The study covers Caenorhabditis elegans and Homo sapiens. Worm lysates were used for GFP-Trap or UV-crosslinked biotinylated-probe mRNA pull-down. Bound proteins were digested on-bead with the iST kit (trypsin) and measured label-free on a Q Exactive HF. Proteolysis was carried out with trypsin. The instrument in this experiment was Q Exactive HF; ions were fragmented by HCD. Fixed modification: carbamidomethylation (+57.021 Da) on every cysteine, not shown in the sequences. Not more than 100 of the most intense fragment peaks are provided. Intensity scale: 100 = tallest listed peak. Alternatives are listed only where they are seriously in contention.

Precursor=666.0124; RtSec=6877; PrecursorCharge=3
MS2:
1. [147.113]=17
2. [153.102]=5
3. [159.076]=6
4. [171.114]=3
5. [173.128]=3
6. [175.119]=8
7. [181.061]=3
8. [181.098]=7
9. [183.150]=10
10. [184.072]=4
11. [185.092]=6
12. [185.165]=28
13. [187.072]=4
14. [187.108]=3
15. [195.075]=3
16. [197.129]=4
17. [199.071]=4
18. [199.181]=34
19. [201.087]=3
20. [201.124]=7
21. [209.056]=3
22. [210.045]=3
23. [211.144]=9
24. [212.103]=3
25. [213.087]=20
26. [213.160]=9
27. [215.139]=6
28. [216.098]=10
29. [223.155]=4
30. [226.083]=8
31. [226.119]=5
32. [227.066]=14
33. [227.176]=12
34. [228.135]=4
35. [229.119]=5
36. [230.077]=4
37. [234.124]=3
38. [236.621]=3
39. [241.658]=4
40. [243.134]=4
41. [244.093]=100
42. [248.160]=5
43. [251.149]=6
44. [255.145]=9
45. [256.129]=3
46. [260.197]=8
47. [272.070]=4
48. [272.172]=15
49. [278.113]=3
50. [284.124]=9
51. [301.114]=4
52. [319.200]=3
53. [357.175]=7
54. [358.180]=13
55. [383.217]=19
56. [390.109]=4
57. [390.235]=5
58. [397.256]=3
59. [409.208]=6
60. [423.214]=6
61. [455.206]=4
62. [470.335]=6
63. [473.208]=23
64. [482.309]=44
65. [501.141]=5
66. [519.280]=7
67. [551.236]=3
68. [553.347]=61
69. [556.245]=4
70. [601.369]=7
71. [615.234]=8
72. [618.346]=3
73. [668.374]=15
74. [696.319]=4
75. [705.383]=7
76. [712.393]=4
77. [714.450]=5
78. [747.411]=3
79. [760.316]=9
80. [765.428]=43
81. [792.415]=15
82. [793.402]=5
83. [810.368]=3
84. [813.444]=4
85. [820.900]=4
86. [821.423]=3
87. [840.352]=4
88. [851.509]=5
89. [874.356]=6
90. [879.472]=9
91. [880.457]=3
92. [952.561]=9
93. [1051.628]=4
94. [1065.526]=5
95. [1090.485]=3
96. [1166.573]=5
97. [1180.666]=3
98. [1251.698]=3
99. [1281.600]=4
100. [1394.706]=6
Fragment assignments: 147.113 (y_1); 199.181 (a_2); 227.176 (b_2); 260.197 (y_2); 601.369 (y_5); 714.450 (y_6); 820.900 (y_14++); 851.509 (y_7); 952.561 (y_8); 1051.628 (y_9); 1180.666 (y_10); 1251.698 (y_11)
Proposed sequence: LLECNDAEVTHINLNLK
Posterior probability: 0.90
PTMs: only the fixed ones
Explained intensity: 12%
From protein: DNA replication licensing factor mcm-4 (mcm-4, Q95XQ8)
Protein's organism: Caenorhabditis elegans
Neutral mass: 1995.015 Da
Probable second peptide in the scan: DQIPM[Oxidation]LDTGENPDAPLPR [z=3] - 175.119 (y_1); 244.093 (b_2); 272.172 (y_2); 357.175 (b_3); 482.309 (y_4); 553.347 (y_5); 668.374 (y_6); 765.428 (y_7); 879.472 (y_8); 1281.600 (y_12)